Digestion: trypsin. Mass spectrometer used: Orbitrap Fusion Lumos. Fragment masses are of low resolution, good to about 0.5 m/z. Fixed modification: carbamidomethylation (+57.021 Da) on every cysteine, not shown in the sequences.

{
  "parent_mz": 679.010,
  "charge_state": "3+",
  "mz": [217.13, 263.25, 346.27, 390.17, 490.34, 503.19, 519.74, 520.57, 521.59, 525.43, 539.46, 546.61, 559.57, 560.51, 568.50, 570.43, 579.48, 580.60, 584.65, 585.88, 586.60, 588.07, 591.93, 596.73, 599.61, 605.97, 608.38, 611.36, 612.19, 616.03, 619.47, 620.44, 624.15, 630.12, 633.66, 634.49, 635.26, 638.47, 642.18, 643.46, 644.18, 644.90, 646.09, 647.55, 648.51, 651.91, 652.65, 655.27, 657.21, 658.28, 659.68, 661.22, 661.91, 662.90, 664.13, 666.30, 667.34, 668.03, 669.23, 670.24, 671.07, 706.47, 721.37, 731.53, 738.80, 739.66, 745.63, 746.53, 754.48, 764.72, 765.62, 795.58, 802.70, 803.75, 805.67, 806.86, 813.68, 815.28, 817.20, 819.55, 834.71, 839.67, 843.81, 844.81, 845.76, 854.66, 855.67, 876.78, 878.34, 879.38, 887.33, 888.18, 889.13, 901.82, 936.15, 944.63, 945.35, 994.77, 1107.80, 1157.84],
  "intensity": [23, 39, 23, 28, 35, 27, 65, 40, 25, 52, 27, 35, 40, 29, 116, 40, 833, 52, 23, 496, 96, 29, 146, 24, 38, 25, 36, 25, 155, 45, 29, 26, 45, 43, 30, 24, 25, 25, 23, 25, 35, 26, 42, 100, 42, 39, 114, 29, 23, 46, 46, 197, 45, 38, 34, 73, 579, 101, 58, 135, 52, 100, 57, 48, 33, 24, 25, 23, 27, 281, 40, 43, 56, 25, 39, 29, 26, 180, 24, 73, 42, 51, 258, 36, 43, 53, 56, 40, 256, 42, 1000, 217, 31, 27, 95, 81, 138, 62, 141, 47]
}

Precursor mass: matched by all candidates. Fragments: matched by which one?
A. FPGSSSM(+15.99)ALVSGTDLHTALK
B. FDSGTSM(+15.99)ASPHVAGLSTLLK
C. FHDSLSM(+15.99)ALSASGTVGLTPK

B, sequence FDSGTSM(+15.99)ASPHVAGLSTLLK. The b and y ions that match come to 6 for A, 17 for B and 4 for C.

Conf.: secure, 99%
Peak annotations: 887.33 y18^2, 585.88 y18-H2O^3, 764.72 y15^2, 843.81 y17^2, 815.28 y16^2, 612.19 y12^2, 591.93 y18^3, 945.35 b19^2, 568.50 y11^2, 652.65 b13^2, 647.55 y13^2, 936.15 b19-H2O^2 or y19-NH3^2, 944.63 y19^2, 731.53 y7